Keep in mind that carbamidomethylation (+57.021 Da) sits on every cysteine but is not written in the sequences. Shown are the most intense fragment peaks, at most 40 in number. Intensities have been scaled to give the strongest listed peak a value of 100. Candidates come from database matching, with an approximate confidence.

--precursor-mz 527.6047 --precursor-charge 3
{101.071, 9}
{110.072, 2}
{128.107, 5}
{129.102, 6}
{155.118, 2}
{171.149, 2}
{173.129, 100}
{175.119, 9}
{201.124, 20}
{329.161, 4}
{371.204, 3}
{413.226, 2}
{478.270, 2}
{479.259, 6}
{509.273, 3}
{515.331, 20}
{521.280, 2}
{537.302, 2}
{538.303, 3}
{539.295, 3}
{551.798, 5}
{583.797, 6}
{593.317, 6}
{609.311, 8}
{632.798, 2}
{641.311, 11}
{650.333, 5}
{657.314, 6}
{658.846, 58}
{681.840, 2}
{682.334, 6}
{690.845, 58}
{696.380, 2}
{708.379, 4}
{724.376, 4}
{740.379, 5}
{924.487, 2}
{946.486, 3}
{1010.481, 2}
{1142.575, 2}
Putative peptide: TVVDRPQQPM[+15.9949]THR (high, 99%)
Mods: oxidation on M10
Chemical formula: C65H109N23O21S
Mass error: +2.1 ppm
Intensity explained: 83%
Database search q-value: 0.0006
Protein's organism: Homo sapiens
Precursor neutral mass: 1579.792 Da
Specificity: one end was not made by the enzyme
Stretches of unproven order: P6-Q8, P9-M10, T11-H12
Peak labels:
a2+ 173.129
y11-CH4SO++ 658.846
y11++ 690.845
b2+ 201.124
y10++ 641.311
imm(Q) 101.071
y1+ 175.119
y10-CH4SO++ 609.311
y5+ 657.314
y11-NH3++ 682.334
y5-CH4SO+ 593.317
y9++ 583.797
y9-CH4SO++ 551.798
y12++ 740.379
y12-CH4SO++ 708.379
y5++ 329.161
internal VDR 371.204
y8-CH4SO+ 946.486
y8+ 1010.481
imm(H) 110.072
y11-H2O++ 681.840
y10-NH3++ 632.798
y3+ 413.226
b8+ 924.487

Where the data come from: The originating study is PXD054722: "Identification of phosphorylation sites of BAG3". Source organism: Homo sapiens. Protease for the digest: trypsin. MS/MS on Q Exactive, fragmentation by HCD.